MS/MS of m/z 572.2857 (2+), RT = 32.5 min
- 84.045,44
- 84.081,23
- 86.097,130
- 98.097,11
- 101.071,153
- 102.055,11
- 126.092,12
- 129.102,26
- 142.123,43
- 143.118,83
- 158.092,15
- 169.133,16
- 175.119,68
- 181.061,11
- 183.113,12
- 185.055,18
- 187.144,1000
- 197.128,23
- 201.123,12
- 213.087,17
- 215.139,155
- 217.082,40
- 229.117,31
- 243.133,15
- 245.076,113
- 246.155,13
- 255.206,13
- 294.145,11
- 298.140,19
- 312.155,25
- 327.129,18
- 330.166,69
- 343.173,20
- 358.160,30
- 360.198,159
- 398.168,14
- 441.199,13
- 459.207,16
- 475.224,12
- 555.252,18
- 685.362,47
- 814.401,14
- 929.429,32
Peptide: TLDELPDNAR 99%
Molecular formula: C47H78N14O19
Share of listed intensity explained: 83%
Bonds covered: 7 of 9
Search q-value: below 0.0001
Species: Priestia megaterium
Measured neutral mass: 1142.557 Da
Residues the ladder does not order: T1-L2, L5-P6
Labelled peaks:
- 84.045,44 [imm(E-H2O)]
- 84.081,23 [?]
- 86.097,130 [imm(L/I)]
- 98.097,11 [?]
- 101.071,153 [?]
- 102.055,11 [imm(E)]
- 126.092,12 [?]
- 129.102,26 [?]
- 142.123,43 [?]
- 143.118,83 [?]
- 158.092,15 [y1-NH3]
- 169.133,16 [?]
- 175.119,68 [y1]
- 181.061,11 [?]
- 183.113,12 [?]
- 185.055,18 [?]
- 187.144,1000 [a2]
- 197.128,23 [b2-H2O]
- 201.123,12 [internal LD-CO]
- 213.087,17 [internal PD]
- 215.139,155 [b2]
- 217.082,40 [internal DE-CO]
- 229.117,31 [internal LD]
- 243.133,15 [internal EL]
- 245.076,113 [internal DE]
- 246.155,13 [y2]
- 255.206,13 [?]
- 294.145,11 [?]
- 298.140,19 [?]
- 312.155,25 [b3-H2O]
- 327.129,18 [internal PDN]
- 330.166,69 [b3]
- 343.173,20 [y3-NH3]
- 358.160,30 [internal LDE]
- 360.198,159 [y3]
- 398.168,14 [internal PDNA]
- 441.199,13 [b4-H2O]
- 459.207,16 [b4]
- 475.224,12 [y4]
- 555.252,18 [y5-NH3]
- 685.362,47 [y6]
- 814.401,14 [y7]
- 929.429,32 [y8]

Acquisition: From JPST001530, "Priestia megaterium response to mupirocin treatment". Organism of origin: Priestia megaterium NBRC 15308 = ATCC 14581. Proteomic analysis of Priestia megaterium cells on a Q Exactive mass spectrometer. The sample: strain: NBRC 15308 (ATCC 14581). The protease used was trypsin. Mass spectrometer: Q Exactive.